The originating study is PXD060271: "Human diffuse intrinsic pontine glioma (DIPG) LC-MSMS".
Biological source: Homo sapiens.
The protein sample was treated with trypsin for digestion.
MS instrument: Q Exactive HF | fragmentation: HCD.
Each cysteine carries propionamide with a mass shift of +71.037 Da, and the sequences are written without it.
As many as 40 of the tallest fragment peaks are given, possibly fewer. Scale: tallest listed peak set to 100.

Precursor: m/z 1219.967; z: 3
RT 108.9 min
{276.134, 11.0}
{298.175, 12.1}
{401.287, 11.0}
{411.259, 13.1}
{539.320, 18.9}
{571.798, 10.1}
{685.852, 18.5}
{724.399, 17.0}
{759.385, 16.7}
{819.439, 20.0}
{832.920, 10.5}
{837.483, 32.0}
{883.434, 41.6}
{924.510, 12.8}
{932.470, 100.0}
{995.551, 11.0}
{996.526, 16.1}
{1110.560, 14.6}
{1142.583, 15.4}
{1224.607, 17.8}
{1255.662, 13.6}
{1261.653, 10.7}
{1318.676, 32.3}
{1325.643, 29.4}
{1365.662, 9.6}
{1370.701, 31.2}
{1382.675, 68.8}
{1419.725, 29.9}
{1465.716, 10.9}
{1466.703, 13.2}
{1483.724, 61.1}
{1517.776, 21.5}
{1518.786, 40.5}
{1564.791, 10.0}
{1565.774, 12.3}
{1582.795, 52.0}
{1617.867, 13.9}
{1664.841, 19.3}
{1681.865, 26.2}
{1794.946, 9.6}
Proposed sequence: SPLLQGGALSAM[+15.9949]LDFFQALVVTGTNNLGYM[+15.9949]DLLR
Conf.: high
Alternatives: nothing close
Modified residues: oxidation on M12 and oxidation on M30
Bond coverage: 23 of 33
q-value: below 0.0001
Source protein: Cullin-associated NEDD8-dissociated protein 1 (CAND1, Q86VP6)
Residues: 744-777
Organism: Homo sapiens
Measured neutral mass: 3656.879 Da
Residues the ladder does not order: S1-L3, G6-A8, Q17-A18, G28-D31, L32-R34
Fragment ions: y(3) = 401.29, y(7) = 883.43, y(8) = 996.53, y(9) = 1110.56, y(10) = 1224.61, y(11) = 1325.64, y(12) = 1382.68, y(13) = 1483.72, y(14) = 1582.80, y(15) = 1681.87, y(16) = 1794.95, b(3) = 298.18, b(4) = 411.26, b(5) = 539.32, b(8) = 724.40, b(9) = 837.48, b(10) = 924.51, b(11) = 995.55, b(12) = 1142.58, b(13) = 1255.66, b(14) = 1370.70, b(15) = 1517.78, b(16) = 1664.84, y(7)-CH4SO = 819.44, y(11)-CH4SO = 1261.65, y(12)-CH4SO = 1318.68, y(12)-NH3 = 1365.66, y(13)-CH4SO = 1419.73, y(13)-H2O = 1465.72, y(13)-NH3 = 1466.70, y(14)-CH4SO = 1518.79, y(14)-H2O = 1564.79, y(14)-NH3 = 1565.77, y(15)-CH4SO = 1617.87, y(15)-NH3 2+ = 832.92, FQ internal = 276.13